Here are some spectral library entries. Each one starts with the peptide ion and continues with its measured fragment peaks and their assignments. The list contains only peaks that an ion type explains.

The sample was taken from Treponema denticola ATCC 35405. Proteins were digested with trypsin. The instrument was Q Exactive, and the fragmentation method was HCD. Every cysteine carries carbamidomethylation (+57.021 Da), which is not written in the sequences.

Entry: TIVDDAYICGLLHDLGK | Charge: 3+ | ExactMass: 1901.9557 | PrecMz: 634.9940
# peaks
129.102 5% (y1-H2O)
130.086 3% (y1-NH3)
133.043 2% (imm(C(cam)))
136.076 20% (imm(Y))
147.113 4% (y1)
186.124 2% (y2-H2O)
187.110 3% (y2-NH3)
187.144 100% (a2)
204.135 7% (y2)
207.113 3% (int AY-CO)
215.104 5% (int VD)
215.139 17% (b2)
218.060 2% (int CG)
231.061 8% (int DD)
235.107 3% (int AY)
249.160 4% (int YI-CO)
251.151 2% (int LH)
253.093 8% (int HD)
277.154 2% (int YI)
302.099 19% (int DDA)
317.218 6% (y3)
330.130 14% (int VDD)
331.143 8% (int ICG)
350.135 4% (int DAY)
366.177 8% (int LHD)
401.167 6% (int VDDA)
423.197 2% (int HDLG)
432.246 6% (y4)
444.229 3% (int ICGL)
465.161 7% (int DDAY)
479.262 2% (int LLHD)
551.296 3% (y5-H2O)
569.305 13% (y5)
682.389 5% (y6)
795.473 2% (y7)
852.494 7% (y8)
994.520 2% (y9-H2O)
995.508 3% (y9-NH3)
1012.526 10% (y9)
1125.613 7% (y10)
1288.683 3% (y11)
How sure: 99%

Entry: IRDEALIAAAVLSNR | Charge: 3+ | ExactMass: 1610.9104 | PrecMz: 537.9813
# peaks
143.082 9% (int AA)
143.118 10% (int AV-CO)
158.093 6% (y1-NH3)
171.113 7% (int AV)
173.129 31% (int LS-CO)
175.119 21% (y1)
201.123 11% (int LS)
202.083 4% (int SN)
214.119 9% (int AAA)
242.150 6% (int AAV)
272.136 9% (y2-NH3)
289.162 8% (y2)
359.167 12% (y3-NH3)
376.194 43% (y3)
441.759 7% (b8^2)
472.255 6% (y4-NH3)
489.279 59% (y4)
514.263 12% (b4)
585.300 37% (b5)
588.348 51% (y5)
659.384 42% (y6)
670.389 31% (a6)
698.384 100% (b6)
730.421 31% (y7)
783.471 19% (a7)
801.456 33% (y8)
811.466 47% (b7)
854.511 10% (a8)
882.506 28% (b8)
953.544 13% (b9)
996.588 7% (a10)
1024.575 14% (b10)
How sure: 90%